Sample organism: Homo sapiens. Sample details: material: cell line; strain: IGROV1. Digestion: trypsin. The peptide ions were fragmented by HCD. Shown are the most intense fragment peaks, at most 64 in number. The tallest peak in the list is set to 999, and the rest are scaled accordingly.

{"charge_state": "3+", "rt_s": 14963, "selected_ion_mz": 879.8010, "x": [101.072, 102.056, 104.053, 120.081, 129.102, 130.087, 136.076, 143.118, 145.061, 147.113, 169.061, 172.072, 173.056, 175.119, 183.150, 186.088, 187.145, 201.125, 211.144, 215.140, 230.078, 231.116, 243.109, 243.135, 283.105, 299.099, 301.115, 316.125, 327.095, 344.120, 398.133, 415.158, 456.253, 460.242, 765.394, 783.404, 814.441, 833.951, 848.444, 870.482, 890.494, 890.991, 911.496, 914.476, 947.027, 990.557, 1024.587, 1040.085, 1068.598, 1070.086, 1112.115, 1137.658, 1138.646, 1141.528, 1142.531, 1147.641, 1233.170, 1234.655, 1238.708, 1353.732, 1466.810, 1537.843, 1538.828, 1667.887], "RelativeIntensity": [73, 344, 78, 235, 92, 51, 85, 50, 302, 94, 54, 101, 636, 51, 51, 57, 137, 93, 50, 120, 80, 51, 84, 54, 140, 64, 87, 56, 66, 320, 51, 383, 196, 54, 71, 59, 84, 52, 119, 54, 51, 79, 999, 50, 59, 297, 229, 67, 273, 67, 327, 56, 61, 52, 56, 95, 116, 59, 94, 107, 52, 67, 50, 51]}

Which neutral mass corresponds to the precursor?
2636.381 Da; that is (m/z − 1.00728) times 3.

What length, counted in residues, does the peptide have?
Number of residues: 25.

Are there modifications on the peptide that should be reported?
Yes, the peptide has carbamylation on the N-terminus.

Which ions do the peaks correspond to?
102.056 (immonium E), 129.102 (y1-H2O), 130.087 (y1-NH3), 145.061 (a1), 147.113 (y1), 172.072 (int. GN), 173.056 (b1), 183.150 (int. LP-CO), 186.088 (int. NA), 187.145 (int. TI-CO), 201.125 (int. SL), 211.144 (int. LP), 215.140 (int. TI), 230.078 (b2), 243.109 (int. GNA), 243.135 (int. LE), 316.125 (a3), 327.095 (b3-NH3), 344.120 (b3), 398.133 (b4-NH3), 415.158 (b4), 456.253 (y8^2), 460.242 (y4), 814.441 (y7), 833.951 (y15^2), 890.494 (y16^2), 890.991 (y16^2 iso1), 911.496 (y8), 947.027 (y17^2), 990.557 (y18^2), 1024.587 (y9), 1040.085 (y19^2), 1068.598 (y20^2), 1112.115 (y21^2), 1137.658 (y10), 1138.646 (y22-H2O^2), 1147.641 (y22^2), 1233.170 (y24^2), 1238.708 (y11), 1353.732 (y12), 1466.810 (y13), 1537.843 (y14)

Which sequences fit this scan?
1. (carb)-EGNASGVSLLEALDTILPPTRPTDK (confidence 0.99)

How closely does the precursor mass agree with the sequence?
The theoretical m/z is 879.7959, which gives an error of +5.9 ppm.

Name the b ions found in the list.
b1, b2, b3 and b4.